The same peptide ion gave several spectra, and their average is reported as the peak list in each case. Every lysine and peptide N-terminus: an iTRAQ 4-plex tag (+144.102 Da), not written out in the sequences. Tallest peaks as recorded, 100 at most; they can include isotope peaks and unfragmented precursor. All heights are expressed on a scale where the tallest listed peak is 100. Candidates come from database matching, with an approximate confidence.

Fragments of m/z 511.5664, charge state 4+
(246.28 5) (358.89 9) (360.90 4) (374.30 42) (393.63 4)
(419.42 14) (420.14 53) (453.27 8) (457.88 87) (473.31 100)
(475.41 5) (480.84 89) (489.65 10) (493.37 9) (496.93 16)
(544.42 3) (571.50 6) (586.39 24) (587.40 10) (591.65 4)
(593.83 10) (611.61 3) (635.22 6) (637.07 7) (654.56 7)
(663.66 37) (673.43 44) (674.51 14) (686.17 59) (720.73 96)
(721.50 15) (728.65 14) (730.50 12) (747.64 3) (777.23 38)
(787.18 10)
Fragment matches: y2 (246.28), y3 (374.30), y7++ (393.63), b7+++ (420.14), b8+++ (457.88), y4 (473.31), b5++ (544.42), y5 (586.39), y5 isotope (587.40), b6++ (593.83), y11-H2O++ (654.56), y11++ (663.66), y6 (673.43), y6 isotope (674.51), b8++ (686.17), y12++ or b9-H2O++ (720.73), b10-H2O++ (777.23)
Sequence: WKDKPVALSIVQAR (0.99)
Formula: C86[13C]9H159N24[15N]3O22; Theoretical neutral mass: 2042.2366 Da; Protein: Photosystem I P700 chlorophyll a apoprotein A2 (psaB, P56767); Protein positions: 693-706; Species: Arabidopsis thaliana; Residues the ladder does not order: W1-D3, K4-P5, A13-R14

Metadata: Sample: Arabidopsis thaliana. The data were collected using CID fragmentation. Low-resolution MS/MS; allow 0.5 m/z on fragment masses.